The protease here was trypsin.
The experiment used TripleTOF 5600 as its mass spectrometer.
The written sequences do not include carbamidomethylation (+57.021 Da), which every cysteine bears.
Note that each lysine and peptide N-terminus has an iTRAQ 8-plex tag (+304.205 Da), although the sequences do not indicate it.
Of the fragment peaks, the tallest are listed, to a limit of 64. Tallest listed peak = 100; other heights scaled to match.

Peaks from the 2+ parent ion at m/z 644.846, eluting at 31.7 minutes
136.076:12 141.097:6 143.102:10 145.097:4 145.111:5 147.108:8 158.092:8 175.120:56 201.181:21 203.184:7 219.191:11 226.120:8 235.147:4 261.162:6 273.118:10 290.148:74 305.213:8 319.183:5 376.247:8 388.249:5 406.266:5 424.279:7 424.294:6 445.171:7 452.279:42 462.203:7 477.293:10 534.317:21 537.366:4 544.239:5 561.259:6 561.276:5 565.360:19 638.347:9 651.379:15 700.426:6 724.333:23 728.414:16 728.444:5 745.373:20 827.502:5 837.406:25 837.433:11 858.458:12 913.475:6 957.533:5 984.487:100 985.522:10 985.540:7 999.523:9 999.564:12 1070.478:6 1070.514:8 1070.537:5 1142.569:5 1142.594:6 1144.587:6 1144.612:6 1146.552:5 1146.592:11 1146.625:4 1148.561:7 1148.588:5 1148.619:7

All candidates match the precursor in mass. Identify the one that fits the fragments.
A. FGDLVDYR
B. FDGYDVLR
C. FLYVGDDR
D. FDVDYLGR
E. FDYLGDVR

C, namely FLYVGDDR. Matches (b and y ions) = 3 for A, 3 for B, 11 for C, 3 for D and 3 for E.

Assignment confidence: almost certain
Fragment annotation: 175.120 [y1] | 290.148 [y2] | 462.203 [y4] | 561.259 [y5] | 724.333 [y6] | 837.406 [y7] | 452.279 [b1] | 565.360 [b2] | 728.414 [b3] | 827.502 [b4] | 999.564 [b6] | 158.092 [y1-NH3] | 273.118 [y2-NH3] | 445.171 [y4-NH3] | 544.239 [y5-NH3] | 424.279 [a1] | 537.366 [a2] | 700.426 [a3] | 136.076 [immonium Y] | 305.213 [tag ion]